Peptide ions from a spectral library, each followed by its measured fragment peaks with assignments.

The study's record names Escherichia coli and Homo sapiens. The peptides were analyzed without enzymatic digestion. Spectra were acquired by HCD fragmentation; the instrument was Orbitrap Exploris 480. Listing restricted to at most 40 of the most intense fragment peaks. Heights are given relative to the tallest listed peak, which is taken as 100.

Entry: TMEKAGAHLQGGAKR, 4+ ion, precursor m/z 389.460
<pre>
moz=110.0713 abundance=27 ann=imm H
moz=129.1024 abundance=59
moz=136.0759 abundance=8
moz=157.0973 abundance=81
moz=175.1188 abundance=24 ann=y1
moz=187.0895 abundance=9
moz=205.1007 abundance=62 ann=a2
moz=233.0952 abundance=24 ann=b2
moz=240.1344 abundance=23
moz=261.0916 abundance=8 ann=int(ME)
moz=289.5030 abundance=14 ann=y8^3
moz=292.9218 abundance=9
moz=300.1683 abundance=7 ann=y6-17^2
moz=337.1632 abundance=7 ann=int(AGAH)
moz=357.4160 abundance=7
moz=364.1989 abundance=13 ann=y14^4
moz=365.2237 abundance=12 ann=y7^2
moz=374.1964 abundance=9
moz=384.9586 abundance=10 ann=parent-18^4
moz=386.4241 abundance=8
moz=392.8917 abundance=13
moz=398.5669 abundance=17 ann=y12^3
moz=429.9019 abundance=8
moz=431.2672 abundance=9
moz=433.7521 abundance=21 ann=y8^2
moz=435.5783 abundance=63
moz=441.5798 abundance=17 ann=y13^3
moz=446.5196 abundance=8
moz=450.2470 abundance=8 ann=int(AHLQ)
moz=485.2625 abundance=32 ann=y14^3
moz=488.2942 abundance=52 ann=y5
moz=497.7809 abundance=34 ann=y10^2
moz=524.7861 abundance=9 ann=y11-17^2
moz=533.2997 abundance=100 ann=y11^2
moz=576.2823 abundance=9
moz=597.3480 abundance=28 ann=y12^2
moz=599.3296 abundance=8 ann=y6-17
moz=616.3535 abundance=49 ann=y6
moz=661.8711 abundance=12 ann=y13^2
moz=729.4376 abundance=25 ann=y7
</pre>
Posterior probability: 99%

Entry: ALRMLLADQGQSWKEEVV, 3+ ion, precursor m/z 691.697
<pre>
moz=110.0714 abundance=44
moz=118.0864 abundance=33 ann=y1
moz=120.0810 abundance=48
moz=129.1025 abundance=100
moz=133.0610 abundance=13
moz=136.0759 abundance=51
moz=156.0769 abundance=12
moz=157.1337 abundance=10 ann=a2
moz=159.0922 abundance=26 ann=imm W
moz=187.1444 abundance=16
moz=201.1241 abundance=10
moz=215.1397 abundance=9
moz=217.1567 abundance=13 ann=y2
moz=239.1147 abundance=10
moz=486.2552 abundance=10 ann=int(KEEV)
moz=585.3568 abundance=24 ann=b5
moz=628.7987 abundance=13
moz=660.3008 abundance=10
moz=685.3400 abundance=11
moz=698.4429 abundance=36 ann=b6
moz=716.3641 abundance=10
moz=759.3759 abundance=10
moz=769.4785 abundance=34 ann=b7
moz=772.4151 abundance=17
moz=833.4387 abundance=12
moz=853.9437 abundance=13
moz=855.4465 abundance=14 ann=b15-18^2
moz=864.4517 abundance=27 ann=b15^2
moz=881.9237 abundance=14
moz=884.5038 abundance=48 ann=b8
moz=915.4781 abundance=11
moz=920.4688 abundance=10 ann=b16-17^2
moz=928.9715 abundance=47 ann=b16^2
moz=930.4573 abundance=21
moz=1012.5660 abundance=15 ann=b9
moz=1069.5876 abundance=12 ann=b10
moz=1197.6466 abundance=12 ann=b11
moz=1256.6049 abundance=9
moz=1284.6815 abundance=10 ann=b12
moz=1470.7589 abundance=11 ann=b13
</pre>
Posterior probability: 99%

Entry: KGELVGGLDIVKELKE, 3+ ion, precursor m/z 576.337
<pre>
moz=110.0714 abundance=17
moz=120.0809 abundance=17
moz=129.1023 abundance=100
moz=136.0758 abundance=32
moz=143.1180 abundance=27 ann=int(GL-28)
moz=148.0605 abundance=25 ann=y1
moz=171.1129 abundance=10 ann=int(GL)
moz=185.1653 abundance=10
moz=189.0872 abundance=20
moz=201.1232 abundance=15 ann=int(LD-28)
moz=217.0819 abundance=15
moz=229.1177 abundance=9 ann=int(LD)
moz=276.1555 abundance=12 ann=y2
moz=300.1555 abundance=10 ann=int(GEL)
moz=343.1610 abundance=9 ann=int(GGLD)
moz=376.0628 abundance=16
moz=383.2042 abundance=9
moz=428.2521 abundance=9 ann=b4
moz=475.7866 abundance=10
moz=499.3240 abundance=15 ann=a5
moz=527.3179 abundance=17 ann=b5
moz=570.6623 abundance=10 ann=parent-17^3
moz=598.3940 abundance=11
moz=613.2828 abundance=10
moz=641.3620 abundance=26 ann=b7
moz=646.3754 abundance=33 ann=y5
moz=669.8862 abundance=13 ann=b13^2
moz=745.4453 abundance=25 ann=y6
moz=747.3826 abundance=9
moz=754.4491 abundance=15 ann=b8
moz=756.4210 abundance=9
moz=782.4453 abundance=17
moz=833.3778 abundance=16
moz=869.4743 abundance=60 ann=b9
moz=950.5577 abundance=10
moz=957.5316 abundance=11
moz=973.5597 abundance=10 ann=y8
moz=982.5546 abundance=20 ann=b10
moz=1081.6292 abundance=15 ann=b11
moz=1200.6871 abundance=10 ann=y11
</pre>
Posterior probability: 99%